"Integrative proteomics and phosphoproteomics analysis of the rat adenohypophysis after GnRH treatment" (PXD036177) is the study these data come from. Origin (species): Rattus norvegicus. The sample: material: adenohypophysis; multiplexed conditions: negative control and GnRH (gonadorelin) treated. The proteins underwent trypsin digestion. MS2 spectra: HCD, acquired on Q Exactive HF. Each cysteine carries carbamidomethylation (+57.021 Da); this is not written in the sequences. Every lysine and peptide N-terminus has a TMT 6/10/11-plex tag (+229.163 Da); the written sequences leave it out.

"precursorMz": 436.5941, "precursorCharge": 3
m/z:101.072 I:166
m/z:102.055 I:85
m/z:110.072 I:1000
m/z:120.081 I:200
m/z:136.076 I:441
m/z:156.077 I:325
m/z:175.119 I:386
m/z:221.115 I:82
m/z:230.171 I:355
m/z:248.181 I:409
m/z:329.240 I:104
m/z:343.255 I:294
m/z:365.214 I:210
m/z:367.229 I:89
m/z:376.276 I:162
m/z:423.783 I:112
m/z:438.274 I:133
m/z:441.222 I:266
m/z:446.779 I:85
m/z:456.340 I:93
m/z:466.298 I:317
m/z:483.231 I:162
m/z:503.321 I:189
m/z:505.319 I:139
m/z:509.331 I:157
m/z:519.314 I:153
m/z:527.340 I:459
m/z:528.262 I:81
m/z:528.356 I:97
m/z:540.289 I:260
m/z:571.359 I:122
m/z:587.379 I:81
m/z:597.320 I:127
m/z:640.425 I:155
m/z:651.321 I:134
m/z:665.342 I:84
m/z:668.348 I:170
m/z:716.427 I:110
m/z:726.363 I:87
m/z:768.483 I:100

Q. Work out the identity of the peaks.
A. Imm-Q (101.072), Imm-E (102.055), Imm-H (110.072), y1 (175.119), y3^2 (221.115), whole tag (230.171), b1 (343.255), y3 (441.222), b3-H2O (509.331), b3 (527.340), y4 (540.289), b4 (640.425), y5-NH3 (651.321), y5 (668.348), b5 (768.483)

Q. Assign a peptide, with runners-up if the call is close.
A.
  LPSLQVHER (confident, 99%)

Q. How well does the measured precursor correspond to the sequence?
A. Calculated m/z: 436.5926; error: +3.4 ppm.

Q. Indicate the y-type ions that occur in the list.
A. y1, y3, y4 and y5.

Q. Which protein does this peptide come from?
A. Zinc finger protein 619 like 1 (Zfp619l1, A0A8I5Y542), residues 825 to 833.